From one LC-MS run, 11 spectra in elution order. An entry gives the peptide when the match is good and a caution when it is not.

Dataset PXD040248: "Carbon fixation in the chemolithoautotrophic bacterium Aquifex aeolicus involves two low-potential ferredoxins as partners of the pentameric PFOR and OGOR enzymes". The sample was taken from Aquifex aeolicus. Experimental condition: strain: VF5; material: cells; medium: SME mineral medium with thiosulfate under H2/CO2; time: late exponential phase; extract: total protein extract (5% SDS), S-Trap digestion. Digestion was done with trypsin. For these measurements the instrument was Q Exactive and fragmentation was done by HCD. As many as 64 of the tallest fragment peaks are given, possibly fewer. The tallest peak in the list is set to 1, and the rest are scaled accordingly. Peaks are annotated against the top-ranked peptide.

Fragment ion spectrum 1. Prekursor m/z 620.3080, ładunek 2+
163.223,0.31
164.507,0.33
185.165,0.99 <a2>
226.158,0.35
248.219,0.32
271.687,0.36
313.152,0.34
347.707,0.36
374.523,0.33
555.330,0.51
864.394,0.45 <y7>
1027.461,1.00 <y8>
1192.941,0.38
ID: IVYETDEKDK
Confidence in the match: weak

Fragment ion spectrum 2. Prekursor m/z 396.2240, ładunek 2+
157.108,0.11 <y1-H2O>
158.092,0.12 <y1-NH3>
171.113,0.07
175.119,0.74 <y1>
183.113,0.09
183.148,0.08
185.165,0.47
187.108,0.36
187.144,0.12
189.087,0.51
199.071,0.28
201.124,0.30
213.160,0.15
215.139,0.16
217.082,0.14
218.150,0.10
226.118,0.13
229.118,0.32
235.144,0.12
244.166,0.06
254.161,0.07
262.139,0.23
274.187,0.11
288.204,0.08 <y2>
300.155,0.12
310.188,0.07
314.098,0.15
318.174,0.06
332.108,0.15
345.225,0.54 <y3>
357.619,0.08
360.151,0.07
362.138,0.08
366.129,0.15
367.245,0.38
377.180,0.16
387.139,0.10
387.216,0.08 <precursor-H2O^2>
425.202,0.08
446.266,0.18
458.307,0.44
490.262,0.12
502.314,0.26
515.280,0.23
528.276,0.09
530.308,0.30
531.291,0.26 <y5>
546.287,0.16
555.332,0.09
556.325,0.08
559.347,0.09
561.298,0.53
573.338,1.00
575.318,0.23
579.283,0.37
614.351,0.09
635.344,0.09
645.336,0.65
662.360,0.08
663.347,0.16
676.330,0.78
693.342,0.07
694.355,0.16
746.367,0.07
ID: LFEGGIR
Confidence in the match: strong
Formula: C36H58N10O10
Mass error: -0.4 ppm
Order not fixed by the main ion series: L1-F2, E3-G4
Likely co-fragmented peptide: IDALSDR, charge 2, m/z 395.21; its peaks: b2 229.118, b3 300.155, y3 377.180, y4 490.262, y5 561.298, y6 676.330

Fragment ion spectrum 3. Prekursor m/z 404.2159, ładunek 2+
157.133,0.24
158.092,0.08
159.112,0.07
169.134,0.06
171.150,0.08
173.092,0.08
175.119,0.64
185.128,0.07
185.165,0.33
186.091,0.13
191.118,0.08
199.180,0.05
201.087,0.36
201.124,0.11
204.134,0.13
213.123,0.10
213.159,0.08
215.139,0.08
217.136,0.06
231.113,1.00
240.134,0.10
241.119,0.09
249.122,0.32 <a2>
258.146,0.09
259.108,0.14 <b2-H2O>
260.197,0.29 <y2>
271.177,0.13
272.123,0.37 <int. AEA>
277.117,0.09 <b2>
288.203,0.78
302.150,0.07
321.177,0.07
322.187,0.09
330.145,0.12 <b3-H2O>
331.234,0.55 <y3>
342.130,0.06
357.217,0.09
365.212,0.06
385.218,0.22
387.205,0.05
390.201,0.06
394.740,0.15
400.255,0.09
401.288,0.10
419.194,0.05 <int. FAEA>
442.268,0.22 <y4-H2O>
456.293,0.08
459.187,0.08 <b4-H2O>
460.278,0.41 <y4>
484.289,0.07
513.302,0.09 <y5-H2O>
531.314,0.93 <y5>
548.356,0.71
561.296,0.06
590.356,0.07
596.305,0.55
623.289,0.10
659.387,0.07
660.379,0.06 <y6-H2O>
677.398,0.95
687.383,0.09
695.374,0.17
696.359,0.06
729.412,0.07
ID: EFAEAIK
Confidence in the match: strong
Formula: C37H58N8O12
Mass error: -0.2 ppm
Order not fixed by the main ion series: E1-F2, I6-K7

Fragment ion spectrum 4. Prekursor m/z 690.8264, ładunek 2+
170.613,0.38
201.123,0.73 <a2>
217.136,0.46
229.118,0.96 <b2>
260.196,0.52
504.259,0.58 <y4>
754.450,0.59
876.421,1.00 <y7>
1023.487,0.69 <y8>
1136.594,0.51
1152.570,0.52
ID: VEEFKEDMPTR
Confidence in the match: strong
Formula: C59H93N15O21S
Mass error: -0.6 ppm
Order not fixed by the main ion series: V1-E2, K5-D7, M8-R11

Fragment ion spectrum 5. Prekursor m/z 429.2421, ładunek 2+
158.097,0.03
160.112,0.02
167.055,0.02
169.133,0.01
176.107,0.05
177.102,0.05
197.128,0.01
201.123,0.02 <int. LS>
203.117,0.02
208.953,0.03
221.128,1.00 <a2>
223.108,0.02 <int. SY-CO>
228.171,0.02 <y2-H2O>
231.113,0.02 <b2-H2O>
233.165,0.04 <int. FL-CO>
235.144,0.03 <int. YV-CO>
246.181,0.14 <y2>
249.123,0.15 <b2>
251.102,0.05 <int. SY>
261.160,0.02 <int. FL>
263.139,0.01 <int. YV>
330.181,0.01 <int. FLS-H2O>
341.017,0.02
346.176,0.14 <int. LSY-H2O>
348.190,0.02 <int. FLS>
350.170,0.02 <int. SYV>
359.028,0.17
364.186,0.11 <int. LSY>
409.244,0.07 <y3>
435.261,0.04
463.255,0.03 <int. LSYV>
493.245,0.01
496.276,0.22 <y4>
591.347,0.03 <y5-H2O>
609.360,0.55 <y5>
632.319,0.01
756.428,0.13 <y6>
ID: TFLSYVK
Confidence in the match: very strong
Formula: C42H64N8O11
Mass error: +0.2 ppm
Order not fixed by the main ion series: V6-K7

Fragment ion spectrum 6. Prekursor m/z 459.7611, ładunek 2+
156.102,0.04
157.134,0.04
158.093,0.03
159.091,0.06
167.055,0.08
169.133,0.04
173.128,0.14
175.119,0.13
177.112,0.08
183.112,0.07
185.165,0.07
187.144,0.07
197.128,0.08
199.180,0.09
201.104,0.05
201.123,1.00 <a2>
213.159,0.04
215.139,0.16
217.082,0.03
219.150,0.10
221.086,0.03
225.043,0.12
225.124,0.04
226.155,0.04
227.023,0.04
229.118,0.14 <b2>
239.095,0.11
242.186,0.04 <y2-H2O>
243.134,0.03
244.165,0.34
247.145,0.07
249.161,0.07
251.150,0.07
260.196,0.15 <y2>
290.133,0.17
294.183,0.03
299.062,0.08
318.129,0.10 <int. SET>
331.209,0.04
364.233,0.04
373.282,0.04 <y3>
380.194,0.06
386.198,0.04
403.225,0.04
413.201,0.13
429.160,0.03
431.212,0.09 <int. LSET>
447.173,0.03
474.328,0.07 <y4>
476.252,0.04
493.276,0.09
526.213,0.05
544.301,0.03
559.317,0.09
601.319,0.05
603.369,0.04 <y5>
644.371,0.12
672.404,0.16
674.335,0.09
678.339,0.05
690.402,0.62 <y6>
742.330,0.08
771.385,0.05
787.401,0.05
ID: DLSETLIK
Confidence in the match: very strong
Formula: C40H71N9O15
Mass error: +0.7 ppm
Order not fixed by the main ion series: D1-L2, I7-K8

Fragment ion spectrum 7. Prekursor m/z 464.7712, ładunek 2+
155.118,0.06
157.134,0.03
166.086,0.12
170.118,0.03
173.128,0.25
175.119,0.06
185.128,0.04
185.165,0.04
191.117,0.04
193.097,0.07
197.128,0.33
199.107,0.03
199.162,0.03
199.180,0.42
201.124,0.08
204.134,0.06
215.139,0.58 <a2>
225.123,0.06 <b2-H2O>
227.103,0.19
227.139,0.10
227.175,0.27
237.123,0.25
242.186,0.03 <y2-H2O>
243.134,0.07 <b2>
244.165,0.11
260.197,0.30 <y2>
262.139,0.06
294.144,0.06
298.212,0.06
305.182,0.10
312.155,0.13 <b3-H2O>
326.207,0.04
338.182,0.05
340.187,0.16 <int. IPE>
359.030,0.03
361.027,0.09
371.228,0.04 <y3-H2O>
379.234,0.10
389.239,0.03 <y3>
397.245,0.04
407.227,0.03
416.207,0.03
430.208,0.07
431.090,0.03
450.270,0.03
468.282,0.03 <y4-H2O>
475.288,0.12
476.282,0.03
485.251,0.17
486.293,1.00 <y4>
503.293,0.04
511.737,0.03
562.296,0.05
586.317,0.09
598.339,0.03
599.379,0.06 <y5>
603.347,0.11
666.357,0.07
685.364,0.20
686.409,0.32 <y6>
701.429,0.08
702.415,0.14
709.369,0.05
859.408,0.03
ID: EISIPELK
Confidence in the match: very strong
Formula: C42H73N9O14
Mass error: +0.2 ppm
Order not fixed by the main ion series: E1-I2, L7-K8

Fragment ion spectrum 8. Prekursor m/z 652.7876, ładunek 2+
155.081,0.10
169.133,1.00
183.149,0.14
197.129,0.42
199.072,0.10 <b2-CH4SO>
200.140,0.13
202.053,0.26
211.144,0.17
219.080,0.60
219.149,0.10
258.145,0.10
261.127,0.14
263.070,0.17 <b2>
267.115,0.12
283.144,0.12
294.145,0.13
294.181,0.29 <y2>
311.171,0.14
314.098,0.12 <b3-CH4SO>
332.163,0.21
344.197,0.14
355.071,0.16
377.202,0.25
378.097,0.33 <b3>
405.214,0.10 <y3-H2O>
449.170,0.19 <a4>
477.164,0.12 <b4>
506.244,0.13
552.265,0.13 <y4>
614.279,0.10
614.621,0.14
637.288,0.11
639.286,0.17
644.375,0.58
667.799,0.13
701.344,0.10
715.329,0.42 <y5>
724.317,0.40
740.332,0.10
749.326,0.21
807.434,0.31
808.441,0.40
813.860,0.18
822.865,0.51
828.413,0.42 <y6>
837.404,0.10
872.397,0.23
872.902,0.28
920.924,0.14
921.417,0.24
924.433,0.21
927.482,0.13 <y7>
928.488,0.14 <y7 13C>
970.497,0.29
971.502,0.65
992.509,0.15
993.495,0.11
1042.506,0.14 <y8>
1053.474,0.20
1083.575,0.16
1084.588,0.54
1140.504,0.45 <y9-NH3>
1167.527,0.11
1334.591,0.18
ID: M[Oxidation]DDVIYEEFK
Confidence in the match: very strong
Formula: C58H85N11O21S
Mass error: -2.7 ppm
Order not fixed by the main ion series: M1-D2, F9-K10
Likely co-fragmented peptide: IPVFYGHSESISMETEK, charge 3, m/z 651.98; its peaks: b2 211.144, y3 377.202, y4 506.244, y5 637.288, y6 724.317, y7 837.404, y8 924.433, y9 1053.474, y12 1334.591

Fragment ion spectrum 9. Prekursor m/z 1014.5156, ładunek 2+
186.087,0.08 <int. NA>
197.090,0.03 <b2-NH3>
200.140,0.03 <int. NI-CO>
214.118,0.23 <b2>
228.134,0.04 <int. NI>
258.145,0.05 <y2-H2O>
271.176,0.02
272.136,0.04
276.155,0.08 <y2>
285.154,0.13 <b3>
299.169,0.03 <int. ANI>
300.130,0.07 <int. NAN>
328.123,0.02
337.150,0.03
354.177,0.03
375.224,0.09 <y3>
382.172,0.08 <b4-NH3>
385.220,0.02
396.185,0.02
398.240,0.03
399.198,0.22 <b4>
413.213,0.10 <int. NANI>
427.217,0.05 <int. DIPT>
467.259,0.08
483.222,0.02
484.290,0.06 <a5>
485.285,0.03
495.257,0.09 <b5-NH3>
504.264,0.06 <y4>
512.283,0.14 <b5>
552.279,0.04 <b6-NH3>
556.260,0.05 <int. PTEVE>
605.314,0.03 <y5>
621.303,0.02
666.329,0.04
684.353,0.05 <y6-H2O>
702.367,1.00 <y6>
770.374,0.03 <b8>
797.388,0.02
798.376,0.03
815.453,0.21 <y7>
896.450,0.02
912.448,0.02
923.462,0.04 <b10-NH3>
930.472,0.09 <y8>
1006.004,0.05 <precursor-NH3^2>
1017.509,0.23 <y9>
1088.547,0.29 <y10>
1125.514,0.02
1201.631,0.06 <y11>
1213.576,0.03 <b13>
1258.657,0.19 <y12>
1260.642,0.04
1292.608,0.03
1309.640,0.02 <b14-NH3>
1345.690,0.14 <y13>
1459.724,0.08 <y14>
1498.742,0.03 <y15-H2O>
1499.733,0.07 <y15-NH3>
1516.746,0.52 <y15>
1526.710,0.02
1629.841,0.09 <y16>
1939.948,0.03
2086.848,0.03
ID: VNANIGNSGLASDIPTEVEK
Confidence in the match: very strong
Formula: C85H142N24O33
Mass error: -0.2 ppm
Order not fixed by the main ion series: V1-N2, E19-K20

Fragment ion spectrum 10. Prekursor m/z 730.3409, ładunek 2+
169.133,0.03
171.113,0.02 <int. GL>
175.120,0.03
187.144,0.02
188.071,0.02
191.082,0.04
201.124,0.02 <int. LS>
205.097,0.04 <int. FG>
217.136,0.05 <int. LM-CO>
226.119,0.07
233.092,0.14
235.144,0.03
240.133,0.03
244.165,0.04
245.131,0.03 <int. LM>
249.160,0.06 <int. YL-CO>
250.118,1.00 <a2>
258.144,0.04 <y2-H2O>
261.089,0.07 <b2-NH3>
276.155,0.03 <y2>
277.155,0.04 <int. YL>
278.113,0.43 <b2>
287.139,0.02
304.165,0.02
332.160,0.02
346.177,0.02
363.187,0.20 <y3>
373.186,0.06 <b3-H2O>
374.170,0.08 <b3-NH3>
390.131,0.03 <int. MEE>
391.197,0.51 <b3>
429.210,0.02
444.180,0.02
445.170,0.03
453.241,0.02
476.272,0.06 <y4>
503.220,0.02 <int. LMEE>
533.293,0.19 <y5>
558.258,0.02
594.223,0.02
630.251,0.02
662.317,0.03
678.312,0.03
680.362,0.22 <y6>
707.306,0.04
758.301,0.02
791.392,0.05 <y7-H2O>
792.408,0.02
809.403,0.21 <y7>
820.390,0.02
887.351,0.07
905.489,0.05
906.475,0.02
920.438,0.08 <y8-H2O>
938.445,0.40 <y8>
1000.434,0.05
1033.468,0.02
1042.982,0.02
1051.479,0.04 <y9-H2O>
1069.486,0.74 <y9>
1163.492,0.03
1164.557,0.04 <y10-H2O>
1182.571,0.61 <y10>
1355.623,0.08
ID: NYLMEEFGLSEK
Confidence in the match: very strong
Formula: C65H98N14O22S
Mass error: -1.9 ppm
Order not fixed by the main ion series: N1-Y2, E11-K12

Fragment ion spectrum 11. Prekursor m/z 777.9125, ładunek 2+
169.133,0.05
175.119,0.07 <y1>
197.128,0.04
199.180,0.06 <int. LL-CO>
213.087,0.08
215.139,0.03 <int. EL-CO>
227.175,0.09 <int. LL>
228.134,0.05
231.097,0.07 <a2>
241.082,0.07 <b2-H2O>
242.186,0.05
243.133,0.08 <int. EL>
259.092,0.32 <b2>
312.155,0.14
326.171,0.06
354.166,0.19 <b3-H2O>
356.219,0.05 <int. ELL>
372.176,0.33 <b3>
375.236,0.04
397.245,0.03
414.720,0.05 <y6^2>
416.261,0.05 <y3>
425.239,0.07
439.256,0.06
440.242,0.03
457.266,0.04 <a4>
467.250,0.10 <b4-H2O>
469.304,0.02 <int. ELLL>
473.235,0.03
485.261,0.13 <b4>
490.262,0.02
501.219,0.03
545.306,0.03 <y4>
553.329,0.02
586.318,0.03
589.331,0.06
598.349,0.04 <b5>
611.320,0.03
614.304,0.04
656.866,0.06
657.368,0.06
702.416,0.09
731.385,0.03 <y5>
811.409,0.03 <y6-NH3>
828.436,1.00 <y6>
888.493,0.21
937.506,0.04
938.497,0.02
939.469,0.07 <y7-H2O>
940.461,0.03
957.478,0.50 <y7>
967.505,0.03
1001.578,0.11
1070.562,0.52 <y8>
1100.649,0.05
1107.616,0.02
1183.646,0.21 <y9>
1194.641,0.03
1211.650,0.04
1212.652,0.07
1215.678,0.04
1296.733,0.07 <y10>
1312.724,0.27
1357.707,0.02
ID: EELLLEPWELQR
Confidence in the match: very strong
Formula: C71H111N17O22
Mass error: +1.0 ppm
Order not fixed by the main ion series: L10-Q11
Likely co-fragmented peptide: KLPDVIWIVDTVR, charge 2, m/z 777.46; its peaks: b2 242.186, y3 375.236, y4 490.262, y5 589.331, y6 702.416, y7 888.493, y8 1001.578, y9 1100.649, y10 1215.678, y11 1312.724